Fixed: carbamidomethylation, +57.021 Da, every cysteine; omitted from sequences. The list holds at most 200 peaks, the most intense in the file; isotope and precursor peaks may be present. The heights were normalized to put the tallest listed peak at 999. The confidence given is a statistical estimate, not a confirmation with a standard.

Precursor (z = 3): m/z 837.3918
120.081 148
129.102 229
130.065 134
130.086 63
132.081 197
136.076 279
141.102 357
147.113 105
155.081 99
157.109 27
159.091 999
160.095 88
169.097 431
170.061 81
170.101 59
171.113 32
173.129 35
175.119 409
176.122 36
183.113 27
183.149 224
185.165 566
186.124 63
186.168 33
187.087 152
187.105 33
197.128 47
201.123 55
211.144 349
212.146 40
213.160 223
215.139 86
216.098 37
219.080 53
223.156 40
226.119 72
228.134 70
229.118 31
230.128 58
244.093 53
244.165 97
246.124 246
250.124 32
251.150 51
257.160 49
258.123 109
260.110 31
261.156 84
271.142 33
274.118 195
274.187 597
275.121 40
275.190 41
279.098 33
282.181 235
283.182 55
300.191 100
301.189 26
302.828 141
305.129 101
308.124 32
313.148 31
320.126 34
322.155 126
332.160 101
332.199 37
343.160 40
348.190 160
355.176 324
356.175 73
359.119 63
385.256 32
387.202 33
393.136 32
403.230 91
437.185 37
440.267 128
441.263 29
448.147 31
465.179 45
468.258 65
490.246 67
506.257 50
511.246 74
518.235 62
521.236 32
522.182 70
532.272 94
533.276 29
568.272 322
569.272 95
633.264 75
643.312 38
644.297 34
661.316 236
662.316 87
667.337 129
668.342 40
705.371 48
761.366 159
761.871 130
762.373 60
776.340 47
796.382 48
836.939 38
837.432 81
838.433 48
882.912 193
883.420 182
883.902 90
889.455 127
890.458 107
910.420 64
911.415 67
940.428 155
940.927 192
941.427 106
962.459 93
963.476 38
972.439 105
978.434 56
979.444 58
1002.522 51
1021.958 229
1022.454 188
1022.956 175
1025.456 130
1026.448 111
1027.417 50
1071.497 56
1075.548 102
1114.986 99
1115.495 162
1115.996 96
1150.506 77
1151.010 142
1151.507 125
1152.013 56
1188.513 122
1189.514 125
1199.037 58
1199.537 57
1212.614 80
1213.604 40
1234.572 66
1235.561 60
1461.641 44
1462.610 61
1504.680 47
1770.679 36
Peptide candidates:
1. IPAWYDNEGNVYVGRDEEEVR 0.99
PTMs: none; Backbone bonds with an ion: 13 of 20; Protein match: Valine--tRNA ligase (valS, B4F2M9); Observed mass: 2509.154 Da
Ions assigned:
  136.08 Y immonium
  157.11 y1-H2O
  159.09 W immonium
  160.10 W immonium isotope
  175.12 y1
  176.12 y1 isotope
  183.15 a2
  211.14 b2
  212.15 b2 isotope
  257.16 y2-NH3
  258.12 y4-NH3^2+
  271.14 internal GNV
  274.19 y2
  275.19 y2 isotope
  282.18 b3
  283.18 b3 isotope
  322.16 y5-H2O^2+
  355.18 internal PAW
  359.12 internal DNE
  403.23 y3
  440.27 a4
  465.18 internal WYD
  468.26 b4
  522.18 internal YDNE
  532.27 y4
  533.28 y4 isotope
  633.26 internal PAWYD
  643.31 y5-H2O
  661.32 y5
  662.32 y5 isotope
  761.37 y13^2+
  761.87 y13^2+ isotope
  762.37 y13^2+ 2nd isotope
  776.34 y6
  882.91 y15^2+
  883.42 y15^2+ isotope
  940.43 y16^2+
  940.93 y16^2+ isotope
  941.43 y16^2+ 2nd isotope
  972.44 y8-NH3
  1021.96 y17^2+
  1022.45 y17^2+ isotope
  1022.96 y17^2+ 2nd isotope
  1071.50 y9-NH3
  1114.99 y18^2+
  1115.50 y18^2+ isotope
  1116.00 y18^2+ 2nd isotope
  1150.51 y19^2+
  1151.01 y19^2+ isotope
  1151.51 y19^2+ 2nd isotope
  1152.01 y19^2+ 3rd isotope
  1199.04 y20^2+
  1199.54 y20^2+ isotope
  1234.57 y10-NH3
  1504.68 b13-NH3

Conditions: The study covers Candida albicans and Proteus mirabilis HI4320. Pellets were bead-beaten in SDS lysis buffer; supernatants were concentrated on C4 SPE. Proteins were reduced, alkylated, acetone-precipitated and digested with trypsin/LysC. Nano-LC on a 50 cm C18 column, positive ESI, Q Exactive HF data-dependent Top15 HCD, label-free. Recorded for this sample: strain: HI4320; medium: KBM cell culture medium; treatment: none (unconditioned medium); time: 5 h. enzyme=trypsin. Spectrometer: Q Exactive HF.